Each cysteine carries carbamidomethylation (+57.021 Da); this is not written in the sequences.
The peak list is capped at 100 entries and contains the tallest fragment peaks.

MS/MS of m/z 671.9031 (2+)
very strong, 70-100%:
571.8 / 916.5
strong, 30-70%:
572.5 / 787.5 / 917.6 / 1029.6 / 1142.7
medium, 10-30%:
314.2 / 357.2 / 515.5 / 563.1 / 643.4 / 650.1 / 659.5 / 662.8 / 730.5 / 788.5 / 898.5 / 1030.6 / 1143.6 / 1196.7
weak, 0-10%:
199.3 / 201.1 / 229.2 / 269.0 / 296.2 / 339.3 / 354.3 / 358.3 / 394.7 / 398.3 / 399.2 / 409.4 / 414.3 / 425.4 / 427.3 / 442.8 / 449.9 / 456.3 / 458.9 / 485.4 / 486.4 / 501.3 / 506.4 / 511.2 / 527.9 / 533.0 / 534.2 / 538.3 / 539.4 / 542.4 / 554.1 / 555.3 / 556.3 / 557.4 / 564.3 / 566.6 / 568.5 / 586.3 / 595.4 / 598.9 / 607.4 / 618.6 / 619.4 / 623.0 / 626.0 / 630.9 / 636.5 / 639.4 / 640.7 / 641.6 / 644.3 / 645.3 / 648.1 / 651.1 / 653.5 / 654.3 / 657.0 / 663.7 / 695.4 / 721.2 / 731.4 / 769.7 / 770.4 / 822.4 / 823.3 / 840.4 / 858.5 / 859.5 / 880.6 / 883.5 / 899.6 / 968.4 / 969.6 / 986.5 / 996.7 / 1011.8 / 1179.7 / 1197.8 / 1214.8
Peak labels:
* 357.2 = y3 +PIK
* 485.4 = y4 +K
* 586.3 = y5 +T
* 643.4 = y6 +G
* 730.5 = y7 +S
* 787.5 = y8 +G
* 916.5 = y9 +E
* 1029.6 = y10 +I
* 515.5 = y10++
* 1142.7 = y11 +L
* 571.8 = y11++
* 201.1 = b2 +TV
* 314.2 = b3 +L
* 427.3 = b4 +I
* 858.5 = b9
* 986.5 = b10 +K
* 1196.7 = b12 +PI
* 339.3 = y3-H2O
* 898.5 = y9-H2O
* 296.2 = b3-H2O
* 409.4 = b4-H2O
* 538.3 = b5-H2O
* 595.4 = b6-H2O
* 840.4 = b9-H2O
* 1179.7 = b12-NH3
* 399.2 = a4
* 662.8 = p-H2O++
* 358.3 = y3 isotope
* 486.4 = y4 isotope
* 539.4 = b5-H2O isotope
* 644.3 = y6 isotope
* 731.4 = y7 isotope
* 788.5 = y8 isotope
* 859.5 = b9 isotope
* 917.6 = y9 isotope
* 1030.6 = y10 isotope
* 1143.6 = y11 isotope
* 1197.8 = b12 isotope
Proposed sequence: TVLIEGSGTKPIK, secure, 99%
Modifications: none
Matched intensity: 69%
Cleavages seen: 10 of 12
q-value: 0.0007
Source protein: peptidylprolyl isomerase (Tb10.61.0180, Q387Q5)
Residues: 39-51
Order not fixed by the main ion series: T1-V2, P11-I12

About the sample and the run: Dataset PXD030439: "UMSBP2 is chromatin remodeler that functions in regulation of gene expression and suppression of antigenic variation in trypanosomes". The sample comes from Trypanosoma brucei. Sample conditions: material: cell lysate; treatment: affinity pull-down with TbUMSBP2 bait; extract: high-salt eluate, SDS-PAGE gel band, tryptic digest. Proteins were cut into peptides with trypsin. Instrument: LTQ Orbitrap; fragmentation: CID. Fragment m/z values are accurate only to about 0.5.